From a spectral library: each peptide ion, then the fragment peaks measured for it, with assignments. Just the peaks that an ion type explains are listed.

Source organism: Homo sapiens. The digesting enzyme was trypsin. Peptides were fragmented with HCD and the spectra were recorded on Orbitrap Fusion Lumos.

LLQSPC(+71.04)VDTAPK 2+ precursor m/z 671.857
129.103	26	y1-H2O
147.113	13	y1
199.181	67	a2
227.176	29	b2
244.166	31	y2
355.234	17	b3
416.251	17	y4
442.268	12	b4
451.226	40	y8 2+
486.204	14	int PC(+71.04)VD
531.277	14	y5
549.767	24	y10-H2O 2+
630.344	8	y6
658.286	9	int PC(+71.04)VDTA
804.392	10	y7
901.442	100	y8
988.472	77	y9
1098.519	7	y10-H2O
1099.504	25	y10-NH3
1116.529	29	y10
ID confidence: strong, 90%